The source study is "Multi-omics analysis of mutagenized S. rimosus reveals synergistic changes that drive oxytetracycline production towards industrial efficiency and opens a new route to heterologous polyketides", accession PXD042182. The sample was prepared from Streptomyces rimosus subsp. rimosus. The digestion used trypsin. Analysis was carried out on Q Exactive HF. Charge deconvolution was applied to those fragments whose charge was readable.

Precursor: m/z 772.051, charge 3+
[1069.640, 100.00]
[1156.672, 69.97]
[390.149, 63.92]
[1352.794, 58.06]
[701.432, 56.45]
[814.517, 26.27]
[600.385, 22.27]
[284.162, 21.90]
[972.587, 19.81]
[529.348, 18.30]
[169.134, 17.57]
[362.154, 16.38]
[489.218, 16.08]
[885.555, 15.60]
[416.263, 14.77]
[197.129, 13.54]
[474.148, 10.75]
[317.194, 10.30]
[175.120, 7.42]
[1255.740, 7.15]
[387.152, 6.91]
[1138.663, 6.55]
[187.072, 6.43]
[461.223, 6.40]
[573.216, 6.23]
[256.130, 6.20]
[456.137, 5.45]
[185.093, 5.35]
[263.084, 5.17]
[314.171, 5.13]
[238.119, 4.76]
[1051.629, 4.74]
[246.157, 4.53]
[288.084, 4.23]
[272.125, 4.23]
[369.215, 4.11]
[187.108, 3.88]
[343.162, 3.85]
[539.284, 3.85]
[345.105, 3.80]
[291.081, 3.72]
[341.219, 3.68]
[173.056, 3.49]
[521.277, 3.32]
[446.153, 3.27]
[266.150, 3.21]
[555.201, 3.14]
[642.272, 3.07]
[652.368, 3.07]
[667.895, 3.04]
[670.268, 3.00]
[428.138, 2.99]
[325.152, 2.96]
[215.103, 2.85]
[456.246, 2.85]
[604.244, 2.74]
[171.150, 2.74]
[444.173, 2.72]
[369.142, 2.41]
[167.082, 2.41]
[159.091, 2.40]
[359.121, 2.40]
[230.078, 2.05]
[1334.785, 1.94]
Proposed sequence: C[Pyro-carbamidomethyl]FVVDGDGEPVSPSAITALVAAR
Assignment confidence: more likely than not, 75%
Observed mass: 2313.131 Da
Annotated peaks:
167.082: internal SP-H2O
169.134: internal PV-CO
173.056: internal DG
175.120: y1
185.093: internal SP
187.072: internal GE
187.108: internal VS
197.129: internal PV
215.103: internal VD
230.078: internal GDG
238.119: internal PSA-H2O
246.157: y2
256.130: internal PSA
263.084: a2
266.150: internal PVS-H2O
272.125: internal VDG
284.162: internal PVS
288.084: internal DGD
291.081: b2
314.171: internal VVD
317.194: y3
343.162: internal SPSA
345.105: internal DGDG
359.121: internal GDGE
362.154: a3
369.215: internal PSAI
387.152: internal VDGD
390.149: b3
416.263: y4
461.223: a4
489.218: b4
529.348: y5
539.284: internal PVSPSA
600.385: y6
604.244: b5
667.895: y14-H2O²⁺
701.432: y7
814.517: y8
885.555: y9
972.587: y10
1051.629: y11-H2O
1069.640: y11
1138.663: y12-H2O
1156.672: y12
1255.740: y13
1334.785: y14-H2O
1352.794: y14